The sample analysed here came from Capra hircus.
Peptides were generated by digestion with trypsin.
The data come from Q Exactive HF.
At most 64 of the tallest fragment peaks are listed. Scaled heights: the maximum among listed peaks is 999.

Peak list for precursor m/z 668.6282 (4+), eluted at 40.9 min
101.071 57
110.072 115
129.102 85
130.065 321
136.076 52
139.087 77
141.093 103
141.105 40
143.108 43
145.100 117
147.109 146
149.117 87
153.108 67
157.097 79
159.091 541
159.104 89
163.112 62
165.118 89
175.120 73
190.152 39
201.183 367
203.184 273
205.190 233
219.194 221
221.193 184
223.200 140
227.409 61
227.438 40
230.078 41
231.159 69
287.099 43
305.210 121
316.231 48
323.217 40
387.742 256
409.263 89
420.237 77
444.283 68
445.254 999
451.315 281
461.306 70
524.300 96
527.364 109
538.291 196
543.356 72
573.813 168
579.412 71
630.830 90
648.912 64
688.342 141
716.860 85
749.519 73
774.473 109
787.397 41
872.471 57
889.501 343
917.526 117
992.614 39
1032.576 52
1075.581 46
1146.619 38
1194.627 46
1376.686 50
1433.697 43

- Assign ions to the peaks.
  - 159.09: imm(W)
- 230.08: int. ND
- 231.16: b1^2
- 287.10: int. NDG
- 305.21: cleaved tag
- 387.74: b4^2
- 445.25: b5^2
- 451.32: y1
- 461.31: b1
- 527.36: y4^2
- 538.29: b6^2
- 543.36: b2-17
- 573.81: b7^2
- 630.83: b8^2
- 648.91: y6^2
- 688.34: b9^2
- 716.86: b10^2
- 774.47: b4
- 872.47: b5-17
- 889.50: b5
- 1075.58: b6
- 1146.62: b7

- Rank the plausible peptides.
    [iTRAQ8plex]-RVVDDWANDGWGLK[iTRAQ8plex]K[iTRAQ8plex] (confidence 99%)

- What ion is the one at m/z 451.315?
  The ion observed at m/z 451.315 is y1. It represents the last residue (K), charge 1+.

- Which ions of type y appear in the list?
  y1, y4 and y6.

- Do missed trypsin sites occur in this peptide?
  Cleavage did not occur after R1 and K14; the total is 2.